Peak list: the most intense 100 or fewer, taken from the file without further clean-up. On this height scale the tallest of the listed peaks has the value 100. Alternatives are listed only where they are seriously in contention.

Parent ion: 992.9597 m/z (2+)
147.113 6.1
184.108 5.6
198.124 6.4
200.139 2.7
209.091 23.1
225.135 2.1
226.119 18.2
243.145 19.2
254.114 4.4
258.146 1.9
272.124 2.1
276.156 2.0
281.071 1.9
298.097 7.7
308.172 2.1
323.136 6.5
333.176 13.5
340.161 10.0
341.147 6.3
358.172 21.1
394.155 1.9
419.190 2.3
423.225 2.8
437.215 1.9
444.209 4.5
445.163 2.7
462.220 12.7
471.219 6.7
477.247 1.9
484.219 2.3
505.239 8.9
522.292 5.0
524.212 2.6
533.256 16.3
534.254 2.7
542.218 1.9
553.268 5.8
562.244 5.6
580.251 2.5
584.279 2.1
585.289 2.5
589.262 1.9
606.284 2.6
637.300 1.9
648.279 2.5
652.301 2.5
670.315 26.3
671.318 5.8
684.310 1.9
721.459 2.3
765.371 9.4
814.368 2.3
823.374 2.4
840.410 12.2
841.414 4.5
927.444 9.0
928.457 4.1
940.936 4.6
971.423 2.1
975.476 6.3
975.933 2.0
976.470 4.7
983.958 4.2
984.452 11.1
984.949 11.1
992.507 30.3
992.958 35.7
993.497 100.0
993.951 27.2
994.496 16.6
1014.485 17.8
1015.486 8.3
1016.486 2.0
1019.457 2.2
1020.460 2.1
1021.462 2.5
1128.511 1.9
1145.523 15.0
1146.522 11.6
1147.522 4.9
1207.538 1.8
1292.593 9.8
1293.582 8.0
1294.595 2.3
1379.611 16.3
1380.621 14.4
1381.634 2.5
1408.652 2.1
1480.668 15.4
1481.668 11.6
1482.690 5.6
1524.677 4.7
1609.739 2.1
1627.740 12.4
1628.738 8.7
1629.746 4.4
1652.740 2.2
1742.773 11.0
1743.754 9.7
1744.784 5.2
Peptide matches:
1. NKDFTSFMSSGIHAEGEK (very high, 99%)
Mods: none
Molecular formula: C85H129N23O30S
Monoisotopic mass: 1983.8996 Da
Error: +2.6 ppm
Bonds covered: 15 of 17
Source protein: Profilin (NEMVEDRAFT_v1g246711, A7SQ65)
Location: 62-79
Protein's organism: Nematostella vectensis
Measured neutral mass: 1983.905 Da
Order not fixed by the main ion series: N1-K2, G11-I12
Fragment ions:
147.113 → y1
225.135 → b2-18
226.119 → b2-17
243.145 → b2
258.146 → y2-18
276.156 → y2
308.172 → internal-GIH
333.176 → y3
340.161 → b3-18
341.147 → b3-17
358.172 → b3
444.209 → y4-18
462.220 → y4
477.247 → a4
505.239 → b4
533.256 → y5
589.262 → b5-17
606.284 → b5
652.301 → y6-18
670.315 → y6
671.318 → y6 M+1
814.368 → y15^2
823.374 → b7-17
840.410 → y8
841.414 → y8 M+1
927.444 → y9
971.423 → b8
983.958 → precursor-18^2
984.452 → precursor-17^2
984.949 → precursor-17^2 M+1
992.958 → precursor^2
1014.485 → y10
1015.486 → y10 M+1
1016.486 → y10 M+2
1128.511 → y11-17
1145.523 → y11
1146.522 → y11 M+1
1147.522 → y11 M+2
1292.593 → y12
1379.611 → y13
1380.621 → y13 M+1
1381.634 → y13 M+2
1480.668 → y14
1481.668 → y14 M+1
1609.739 → y15-18
1627.740 → y15
1628.738 → y15 M+1
1629.746 → y15 M+2
1652.740 → b15
1742.773 → y16

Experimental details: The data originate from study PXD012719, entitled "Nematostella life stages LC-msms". Taxonomy: Nematostella vectensis. Cleaved with trypsin. Acquired on Q Exactive with HCD.